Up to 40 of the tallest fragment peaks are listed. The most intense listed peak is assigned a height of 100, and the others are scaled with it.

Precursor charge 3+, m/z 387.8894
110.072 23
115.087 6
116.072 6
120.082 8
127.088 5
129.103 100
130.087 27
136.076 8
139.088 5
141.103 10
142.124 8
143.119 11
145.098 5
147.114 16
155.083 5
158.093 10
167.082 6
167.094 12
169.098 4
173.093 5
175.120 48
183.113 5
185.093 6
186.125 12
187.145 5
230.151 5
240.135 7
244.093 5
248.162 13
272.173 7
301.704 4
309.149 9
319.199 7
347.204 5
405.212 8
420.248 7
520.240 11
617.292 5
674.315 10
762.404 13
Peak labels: 147.11 y1 +K, 248.16 y2 +T, 319.20 y3 +A, 420.25 y4 +T, 762.40 y7 +N(+0.98)QV, 129.10 y1-H2O, 130.09 y1-NH3, 230.15 y2-H2O, 116.07 y2-NH3++, 187.15 a2
Call: ITGKN(+0.98)QVTATK
Match confidence: favoured, 75%
Alternatives: ITGKNQ(+0.98)VTATK - outside chance, 20%
The doubt is over which residue is modified.
Source protein: Dihydrolipoyl dehydrogenase, mitochondrial (DLD, P09622) | Neutral mass: 1160.646 Da

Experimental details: The analysed material came from Homo sapiens. Recorded for this sample: material: post-mortem brain sections (striatum and midbrain, pooled); extract: streptavidin bead capture of BAR-biotinylated proteins. Protein cleavage by trypsin. Instrument and fragmentation method: Orbitrap Fusion, HCD.